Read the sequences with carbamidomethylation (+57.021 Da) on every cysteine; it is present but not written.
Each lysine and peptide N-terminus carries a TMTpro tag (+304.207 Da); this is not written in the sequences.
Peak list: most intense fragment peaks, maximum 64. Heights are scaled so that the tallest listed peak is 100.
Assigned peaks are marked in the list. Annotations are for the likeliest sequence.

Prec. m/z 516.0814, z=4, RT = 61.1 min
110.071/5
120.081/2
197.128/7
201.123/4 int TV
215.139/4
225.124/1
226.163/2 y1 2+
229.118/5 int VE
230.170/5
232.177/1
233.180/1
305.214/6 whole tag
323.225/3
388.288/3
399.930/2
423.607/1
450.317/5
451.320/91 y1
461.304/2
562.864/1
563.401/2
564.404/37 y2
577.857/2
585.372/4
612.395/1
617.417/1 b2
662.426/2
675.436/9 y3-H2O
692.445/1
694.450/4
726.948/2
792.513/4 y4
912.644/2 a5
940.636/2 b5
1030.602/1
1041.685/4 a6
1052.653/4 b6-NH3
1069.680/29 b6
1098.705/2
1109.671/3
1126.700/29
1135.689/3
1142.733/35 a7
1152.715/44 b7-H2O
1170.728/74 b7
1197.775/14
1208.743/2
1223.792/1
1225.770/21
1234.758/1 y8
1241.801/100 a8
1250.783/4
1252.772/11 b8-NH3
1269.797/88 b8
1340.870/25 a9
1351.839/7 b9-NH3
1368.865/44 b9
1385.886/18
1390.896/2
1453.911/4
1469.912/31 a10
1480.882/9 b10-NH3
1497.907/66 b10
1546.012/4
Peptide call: RRPILETVVEIK
Confidence in the match: 0.99
Formula: C81[13C]14H167N21[15N]4O24
Error: -0.1 ppm
Matched intensity: 81%
Protein match: Disks large homolog 2 (Dlg2, Q63622)
Protein positions: 184-195
Species: Rattus norvegicus
Neutral mass: 2060.296 Da
Residues whose order the peaks leave open: R1-R2, P3-I4

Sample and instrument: Species sampled: Rattus norvegicus. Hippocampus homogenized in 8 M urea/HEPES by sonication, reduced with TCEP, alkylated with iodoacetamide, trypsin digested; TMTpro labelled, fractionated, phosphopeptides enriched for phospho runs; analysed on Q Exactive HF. Sample details: material: hippocampus; time: young adult (8 weeks old at start); tmt mix: ethanol gavage and water gavage rats; fraction: 12. Digestion protease: trypsin. Tandem mass spectra were obtained on Q Exactive HF.